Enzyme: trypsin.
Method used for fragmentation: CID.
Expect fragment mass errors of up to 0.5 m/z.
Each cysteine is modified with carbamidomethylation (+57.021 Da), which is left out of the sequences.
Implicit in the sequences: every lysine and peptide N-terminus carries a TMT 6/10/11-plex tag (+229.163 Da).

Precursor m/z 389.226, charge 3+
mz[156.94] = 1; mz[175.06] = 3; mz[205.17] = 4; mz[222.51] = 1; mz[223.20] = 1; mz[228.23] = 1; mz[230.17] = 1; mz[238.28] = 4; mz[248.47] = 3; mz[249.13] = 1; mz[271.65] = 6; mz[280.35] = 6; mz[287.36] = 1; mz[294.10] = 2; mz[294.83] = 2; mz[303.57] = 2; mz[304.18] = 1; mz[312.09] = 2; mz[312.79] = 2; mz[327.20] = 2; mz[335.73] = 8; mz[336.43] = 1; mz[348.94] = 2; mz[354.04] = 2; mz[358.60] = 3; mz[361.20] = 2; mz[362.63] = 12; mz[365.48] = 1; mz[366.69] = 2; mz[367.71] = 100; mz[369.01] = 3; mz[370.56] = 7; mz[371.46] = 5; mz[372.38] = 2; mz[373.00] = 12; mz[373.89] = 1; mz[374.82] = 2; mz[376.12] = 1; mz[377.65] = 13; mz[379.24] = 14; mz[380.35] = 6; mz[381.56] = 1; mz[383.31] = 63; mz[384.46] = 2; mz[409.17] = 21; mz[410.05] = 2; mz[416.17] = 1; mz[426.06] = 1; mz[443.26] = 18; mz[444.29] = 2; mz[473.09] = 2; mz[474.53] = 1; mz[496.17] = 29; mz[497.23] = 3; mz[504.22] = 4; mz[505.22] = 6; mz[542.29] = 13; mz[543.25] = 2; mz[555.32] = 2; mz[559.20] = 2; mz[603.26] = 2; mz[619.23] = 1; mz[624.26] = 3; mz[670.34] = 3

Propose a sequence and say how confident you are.
VNVQSPHR
Chance of being right: 0.99

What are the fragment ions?
383.31 = precursor-H2O³⁺, 496.17 = y4, 409.17 = y3, 443.26 = b2, 379.24 = b5²⁺, 542.29 = b3, 362.63 = y6²⁺, 335.73 = b4²⁺, 670.34 = b4, 175.06 = y1, 497.23 = y4+i, 624.26 = y5, 294.10 = y2-H2O, 543.25 = b3+i, 410.05 = y3+i, 444.29 = b2+i

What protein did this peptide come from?
Huntingtin (Htt, P42859), residues 2884 to 2891.